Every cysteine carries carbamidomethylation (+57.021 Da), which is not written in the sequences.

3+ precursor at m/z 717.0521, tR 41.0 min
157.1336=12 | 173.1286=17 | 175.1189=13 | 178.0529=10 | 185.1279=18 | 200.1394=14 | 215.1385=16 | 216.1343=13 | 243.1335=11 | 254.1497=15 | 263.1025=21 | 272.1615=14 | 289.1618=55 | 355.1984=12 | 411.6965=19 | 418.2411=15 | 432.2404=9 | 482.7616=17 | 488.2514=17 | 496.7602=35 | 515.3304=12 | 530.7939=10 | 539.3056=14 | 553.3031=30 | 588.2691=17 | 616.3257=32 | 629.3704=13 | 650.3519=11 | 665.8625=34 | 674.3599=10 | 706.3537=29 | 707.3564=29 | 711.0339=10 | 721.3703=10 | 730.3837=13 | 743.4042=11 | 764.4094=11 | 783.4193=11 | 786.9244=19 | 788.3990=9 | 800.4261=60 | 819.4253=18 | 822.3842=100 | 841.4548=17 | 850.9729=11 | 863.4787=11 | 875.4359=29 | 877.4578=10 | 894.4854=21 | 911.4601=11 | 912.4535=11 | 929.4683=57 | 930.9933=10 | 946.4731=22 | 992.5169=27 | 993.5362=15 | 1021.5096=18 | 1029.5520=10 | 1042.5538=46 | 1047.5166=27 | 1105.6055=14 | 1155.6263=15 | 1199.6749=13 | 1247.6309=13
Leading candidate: FDVSKLEPVIAKPHSPDNR
Match probability: 99%
Modifications: none
Formula: C96H153N27O29
Calculated monoisotopic mass: 2148.1328 Da
Matched intensity: 34%
Cleavages seen: 12 of 18
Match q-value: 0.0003
Measured neutral mass: 2148.134 Da
Order not shown by the fragments: F1-D2, P8-I10, P13-H14, S15-D17
Assignments:
y1: 175.1189
b2: 263.1025
y2: 289.1618
y7(2+): 411.6965
y5: 588.2691
y12(2+): 665.8625
parent-H2O(3+): 711.0339
y13-H2O(2+): 721.3703
y13(2+): 730.3837
y14(2+): 786.9244
b7: 819.4253
y7: 822.3842
y15(2+): 850.9729
y16(2+): 894.4854
b17(2+): 930.9933
y18-H2O(2+): 992.5169
y9: 1021.5096
b11: 1199.6749

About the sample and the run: Recorded for this sample: organism: Frankia alni; strain: ACN14a. The peptides come from proteins digested with trypsin. The instrument was Q Exactive HF.